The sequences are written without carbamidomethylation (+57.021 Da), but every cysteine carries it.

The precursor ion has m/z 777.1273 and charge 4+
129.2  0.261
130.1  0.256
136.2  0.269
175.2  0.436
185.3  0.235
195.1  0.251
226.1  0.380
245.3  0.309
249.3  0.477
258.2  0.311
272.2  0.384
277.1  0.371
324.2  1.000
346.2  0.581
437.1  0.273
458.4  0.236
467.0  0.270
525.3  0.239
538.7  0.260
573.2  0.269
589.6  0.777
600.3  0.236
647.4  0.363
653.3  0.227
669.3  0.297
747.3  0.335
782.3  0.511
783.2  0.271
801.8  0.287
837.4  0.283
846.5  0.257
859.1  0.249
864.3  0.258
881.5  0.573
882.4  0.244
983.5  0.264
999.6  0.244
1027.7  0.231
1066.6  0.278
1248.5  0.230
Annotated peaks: y3 (346.2), y9 (1066.6), y17+++ (647.4), b2 (195.1), b3 (324.2), b4 (437.1), b6 (653.3), b7 (782.3), b8 (881.5), b23+++ (837.4), y2-NH3 (258.2), b8-NH3 (864.3), b7 iso1 (783.2), b8 iso1 (882.4)
Matches:
1. GHEITDEVIDGPQSAVFDEAENRLHAQK, probability 90%
Elemental formula: C132H205N39O48
Calculated mass: 3104.4799 Da
Precursor error: +0.1 ppm
Bonds covered: 10 of 27
Order taken from the database: G1-H2, T5-D6, I9-G11, P12-E19, A20-R23, L24-H25, A26-K28

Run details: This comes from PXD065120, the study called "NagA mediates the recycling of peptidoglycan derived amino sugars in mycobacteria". The sample was taken from Mycolicibacterium smegmatis. Experimental condition: material: whole cells; medium: Middlebrook 7H9; time: mid-exponential phase (OD600 0.8); genotype: wild type. The protein sample was treated with trypsin for digestion. Spectra from Orbitrap Fusion. Fragment masses are of low resolution, good to about 0.5 m/z.